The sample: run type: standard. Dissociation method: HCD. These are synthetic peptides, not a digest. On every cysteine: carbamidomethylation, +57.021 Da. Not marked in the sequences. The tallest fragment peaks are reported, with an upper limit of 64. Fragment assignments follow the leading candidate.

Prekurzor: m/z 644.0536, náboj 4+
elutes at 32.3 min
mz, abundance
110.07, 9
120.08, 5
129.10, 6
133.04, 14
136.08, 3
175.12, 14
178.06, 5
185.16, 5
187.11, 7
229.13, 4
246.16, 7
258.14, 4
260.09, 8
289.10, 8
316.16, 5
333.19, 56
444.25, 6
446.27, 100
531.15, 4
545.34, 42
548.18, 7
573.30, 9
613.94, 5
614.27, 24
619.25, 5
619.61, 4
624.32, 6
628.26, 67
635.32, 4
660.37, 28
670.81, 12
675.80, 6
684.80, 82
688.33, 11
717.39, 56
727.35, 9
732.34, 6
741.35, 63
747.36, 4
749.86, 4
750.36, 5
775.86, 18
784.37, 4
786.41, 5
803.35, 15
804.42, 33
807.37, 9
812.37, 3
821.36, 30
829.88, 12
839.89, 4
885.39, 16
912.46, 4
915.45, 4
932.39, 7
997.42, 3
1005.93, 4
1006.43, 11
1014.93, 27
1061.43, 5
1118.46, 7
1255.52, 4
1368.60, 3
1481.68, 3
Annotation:
mz,ion
110.07,immonium H
133.04,immonium C(cam)
175.12,y1
187.11,SV internal
229.13,y2-NH3
246.16,y2
260.09,SGD internal
289.10,CQ internal
316.16,y3-NH3
333.19,y3
444.25,b4
446.27,y4
545.34,y5
573.30,b5
619.25,b11-H2O^2
619.61,b16^3
628.26,b11^2
660.37,y6
675.80,b12-H2O^2
684.80,b12^2
688.33,b6
717.39,y7
732.34,b13-H2O^2
741.35,b13^2
786.41,y8-H2O
803.35,b7
804.42,y8
821.36,b14^2
885.39,b15^2
915.45,y9-NH3
1005.93,b18-H2O^2
1006.43,b18-NH3^2
1014.93,b18^2
1061.43,b9
1118.46,b10
1255.52,b11
1368.60,b12
1481.68,b13
Likeliest peptide: TRSVEDDEEGHLICQSGDVLSAR
Match confidence: very high, 99%
Chemical formula: C103H169N33O42S
Precursor neutral mass: 2572.185 Da
Residues whose order the peaks leave open: T1-V4